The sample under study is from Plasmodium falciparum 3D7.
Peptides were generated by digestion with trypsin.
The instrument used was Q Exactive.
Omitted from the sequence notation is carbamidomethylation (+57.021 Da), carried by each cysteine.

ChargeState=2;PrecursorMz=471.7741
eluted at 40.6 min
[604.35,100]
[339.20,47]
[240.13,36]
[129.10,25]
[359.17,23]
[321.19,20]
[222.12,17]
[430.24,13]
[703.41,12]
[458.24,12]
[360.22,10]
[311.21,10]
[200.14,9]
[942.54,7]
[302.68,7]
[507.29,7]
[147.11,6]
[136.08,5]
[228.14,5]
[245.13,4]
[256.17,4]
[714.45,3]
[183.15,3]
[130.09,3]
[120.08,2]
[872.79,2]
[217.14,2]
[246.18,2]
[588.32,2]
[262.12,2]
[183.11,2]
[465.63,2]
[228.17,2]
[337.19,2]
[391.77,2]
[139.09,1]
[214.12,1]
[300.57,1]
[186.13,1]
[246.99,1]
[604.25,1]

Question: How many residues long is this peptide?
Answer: 8 residues.

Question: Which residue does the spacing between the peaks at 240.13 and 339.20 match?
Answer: Gap of 99.07 observed, consistent with residue mass 99.07 for valine (V).

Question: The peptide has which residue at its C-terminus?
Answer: Lysine, symbol K.

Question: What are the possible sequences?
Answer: [Gln->pyro-Glu]-QKVPFNVK
Assignment confidence: very strong, 99%

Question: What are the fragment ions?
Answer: 604.35 y5, 339.20 b3, 240.13 b2, 129.10 y1-18, 359.17 int PFN, 321.19 b3-18, 222.12 b2-18, 703.41 y6, 458.24 int VPFN, 360.22 y3, 311.21 a3, 942.54 p, 302.68 y5^2+, 507.29 y4, 147.11 y1, 245.13 int PF, 130.09 y1-17, 120.08 Imm-F, 217.14 int PF-28, 246.18 y2, 262.12 int FN, 228.17 y2-18, 214.12 int NV, 186.13 int NV-28

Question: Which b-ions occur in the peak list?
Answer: b2 and b3.

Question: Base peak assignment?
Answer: The peak at m/z 604.35 is the ion y5, which here means the last 5 residues (PFNVK), charge 1+.

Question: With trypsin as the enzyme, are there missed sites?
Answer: After K2; 1 in total.